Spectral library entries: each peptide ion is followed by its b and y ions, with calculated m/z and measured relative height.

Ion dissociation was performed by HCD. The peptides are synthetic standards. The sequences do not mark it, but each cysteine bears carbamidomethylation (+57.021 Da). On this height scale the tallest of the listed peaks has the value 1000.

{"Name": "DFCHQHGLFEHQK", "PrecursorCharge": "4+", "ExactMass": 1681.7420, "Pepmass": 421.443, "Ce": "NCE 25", "MZ": [147.113, 206.619, 263.103, 275.171, 332.507, 344.674, 375.193, 412.230, 420.879, 429.727, 441.669, 474.223, 498.257, 512.886, 523.246, 541.273, 560.192, 562.286, 571.745, 630.815, 636.267, 688.341, 801.425, 858.447], "RelativeIntensity": [40, 50, 80, 50, 20, 60, 10, 100, 250, 140, 30, 1000, 50, 40, 120, 40, 20, 20, 30, 20, 70, 170, 10, 40], "label": ["y1", "y3(2+)", "b2", "y2", "y8(3+)", "y5(2+)", "y9(3+)", "y3", "y10(3+)", "y7(2+)", "b7(2+)", "y11(3+)", "y8(2+)", "b12(3+)", "y12(3+)", "y4", "b4", "y9(2+)", "b9(2+)", "y10(2+)", "b10(2+)", "y5", "y6", "y7"]}

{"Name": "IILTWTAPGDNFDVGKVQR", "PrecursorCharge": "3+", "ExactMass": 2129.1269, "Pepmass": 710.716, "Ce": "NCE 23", "MZ": [227.175, 340.259, 402.246, 441.307, 531.788, 587.362, 589.302, 617.812, 627.386, 666.339, 686.431, 701.857, 728.434, 752.381, 799.471, 801.458, 845.421, 895.945, 952.487, 1009.029, 1062.569, 1331.670], "RelativeIntensity": [600, 190, 20, 170, 20, 40, 10, 20, 60, 1000, 40, 520, 30, 830, 30, 20, 620, 670, 710, 30, 20, 70], "label": ["b2", "b3", "y3", "b4", "y9(2+)", "y5", "y10(2+)", "y11(2+)", "b5", "y12(2+)", "y6", "y13(2+)", "b6", "y14(2+)", "b7", "y7", "y15(2+)", "y16(2+)", "y17(2+)", "y18(2+)", "y9", "y12"]}

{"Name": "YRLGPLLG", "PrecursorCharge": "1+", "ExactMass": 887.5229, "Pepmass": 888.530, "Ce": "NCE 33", "MZ": [320.172, 399.260, 433.256, 456.282, 490.277, 569.366, 700.414, 813.498], "RelativeIntensity": [1000, 651, 222, 381, 238, 317, 286, 730], "label": ["b2", "y4", "b3", "y5", "b4", "y6", "b6", "b7"]}

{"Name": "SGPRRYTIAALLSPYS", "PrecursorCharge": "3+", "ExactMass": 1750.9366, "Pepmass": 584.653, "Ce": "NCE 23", "MZ": [106.050, 269.113, 366.166, 453.198, 593.838, 650.380, 693.896, 823.954], "RelativeIntensity": [40, 10, 210, 40, 50, 170, 1000, 170], "label": ["y1", "y2", "y3", "y4", "b11(2+)", "b12(2+)", "b13(2+)", "b15(2+)"]}

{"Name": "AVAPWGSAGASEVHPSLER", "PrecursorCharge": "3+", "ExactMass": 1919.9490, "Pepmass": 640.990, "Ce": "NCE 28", "MZ": [171.113, 175.119, 242.150, 301.169, 369.698, 419.233, 527.270, 562.788, 591.299, 601.330, 626.818, 670.334, 698.844, 738.389, 791.884, 837.458, 840.410, 875.929, 1053.532, 1181.591, 1396.682], "RelativeIntensity": [567, 67, 267, 33, 100, 100, 67, 33, 233, 800, 200, 233, 1000, 233, 500, 67, 733, 167, 67, 33, 33], "label": ["b2", "y1", "b3", "y5(2+)", "y6(2+)", "y7(2+)", "y9(2+)", "y10(2+)", "y11(2+)", "y5", "y12(2+)", "y13(2+)", "y14(2+)", "y6", "y15(2+)", "y7", "y16(2+)", "y17(2+)", "y9", "y11", "y14"]}

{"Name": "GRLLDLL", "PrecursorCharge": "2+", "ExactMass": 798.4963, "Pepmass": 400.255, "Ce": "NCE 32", "MZ": [132.102, 214.130, 245.186, 327.214, 440.298, 555.325, 668.409], "RelativeIntensity": [220, 30, 20, 30, 50, 1000, 160], "label": ["y1", "b2", "y2", "b3", "b4", "b5", "b6"]}

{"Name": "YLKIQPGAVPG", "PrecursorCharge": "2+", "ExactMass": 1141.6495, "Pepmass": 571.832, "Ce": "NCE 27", "MZ": [173.092, 272.160, 277.155, 400.737, 436.255, 485.790, 497.272, 518.334, 646.392, 743.445, 800.466, 866.509, 871.504, 970.572], "RelativeIntensity": [1000, 40, 10, 30, 60, 20, 30, 20, 70, 10, 20, 20, 170, 620], "label": ["y2", "y3", "b2", "b7(2+)", "b8(2+)", "b9(2+)", "y6", "b4", "b5", "b6", "b7", "y9", "b8", "b9"]}

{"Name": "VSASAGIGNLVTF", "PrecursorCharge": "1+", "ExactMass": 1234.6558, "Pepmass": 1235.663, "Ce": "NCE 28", "MZ": [473.235, 586.320, 643.341, 757.384, 820.456, 870.468, 969.536, 1070.584], "RelativeIntensity": [260, 270, 180, 300, 170, 1000, 420, 140], "label": ["b6", "b7", "b8", "b9", "y8", "b10", "b11", "b12"]}